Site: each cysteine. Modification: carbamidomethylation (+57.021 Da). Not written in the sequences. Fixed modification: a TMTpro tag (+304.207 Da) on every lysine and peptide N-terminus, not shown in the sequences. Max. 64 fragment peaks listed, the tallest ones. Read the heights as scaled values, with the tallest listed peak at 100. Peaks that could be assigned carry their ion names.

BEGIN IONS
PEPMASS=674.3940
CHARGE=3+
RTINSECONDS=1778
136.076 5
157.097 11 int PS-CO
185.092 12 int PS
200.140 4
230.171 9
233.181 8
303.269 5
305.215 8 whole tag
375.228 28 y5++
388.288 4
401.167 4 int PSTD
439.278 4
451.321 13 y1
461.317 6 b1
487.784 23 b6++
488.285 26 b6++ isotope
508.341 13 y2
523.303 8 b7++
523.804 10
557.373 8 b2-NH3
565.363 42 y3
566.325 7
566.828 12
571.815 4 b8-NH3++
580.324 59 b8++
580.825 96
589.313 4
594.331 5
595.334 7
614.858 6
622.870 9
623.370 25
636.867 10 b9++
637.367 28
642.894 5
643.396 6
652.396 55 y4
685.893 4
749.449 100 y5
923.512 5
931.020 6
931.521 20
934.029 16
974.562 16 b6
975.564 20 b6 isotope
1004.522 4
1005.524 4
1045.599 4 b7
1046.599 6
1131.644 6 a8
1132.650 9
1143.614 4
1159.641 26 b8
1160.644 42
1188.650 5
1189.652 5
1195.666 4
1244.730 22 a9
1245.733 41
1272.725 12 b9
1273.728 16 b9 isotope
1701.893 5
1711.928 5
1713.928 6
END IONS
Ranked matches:
1) RIPSTDANLPSGGK [99%]
Mods: only the fixed ones
Error: +1.9 ppm
Explained intensity: 55%
Bond coverage: 9 of 13
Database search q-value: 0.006
Source protein: Ras-related protein Rab-22A (RAB22A, Q9UL26)
Taxon: Homo sapiens
Precursor neutral mass: 2020.160 Da
Stretches of unproven order: I2-D6

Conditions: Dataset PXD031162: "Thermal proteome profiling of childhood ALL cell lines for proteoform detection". The sample analysed here came from Homo sapiens. Enzyme: trypsin. The fragmentation method was HCD, and the measurements were made on Q Exactive HF.